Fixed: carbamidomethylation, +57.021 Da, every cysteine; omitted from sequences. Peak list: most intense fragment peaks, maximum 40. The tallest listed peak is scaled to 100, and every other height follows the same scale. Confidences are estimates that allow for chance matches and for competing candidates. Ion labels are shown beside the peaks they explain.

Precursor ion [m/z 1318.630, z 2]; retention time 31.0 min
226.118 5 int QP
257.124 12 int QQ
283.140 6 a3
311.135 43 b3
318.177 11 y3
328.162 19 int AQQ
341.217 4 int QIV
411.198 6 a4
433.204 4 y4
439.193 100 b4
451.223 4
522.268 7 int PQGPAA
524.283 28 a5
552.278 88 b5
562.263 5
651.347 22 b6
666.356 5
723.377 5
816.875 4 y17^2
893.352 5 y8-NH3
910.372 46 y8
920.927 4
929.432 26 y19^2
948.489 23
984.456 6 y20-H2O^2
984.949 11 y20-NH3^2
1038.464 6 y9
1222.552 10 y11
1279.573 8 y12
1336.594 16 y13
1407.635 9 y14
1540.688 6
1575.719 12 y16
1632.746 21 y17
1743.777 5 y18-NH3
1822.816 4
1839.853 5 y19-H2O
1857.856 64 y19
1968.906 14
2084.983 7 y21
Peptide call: (pyro)-QAQQIVQPQGPAAGGPSKPGCYDNGK
Probability: 99%
Also possible: none
PTMs: cyclisation to pyroglutamate on the N-terminus
Theoretical neutral mass: 2635.2449 Da

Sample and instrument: The sample was sourced from Canis lupus familiaris. The sample: strain: adipose-derived mesenchymal stem cells; material: secretome (conditioned culture medium); health: healthy donor; medium: serum-free DMEM low glucose, 48 h; extract: TCA/deoxycholate protein precipitation, trypsin digest. The proteins were cleaved with trypsin. The instrument was Q Exactive Plus.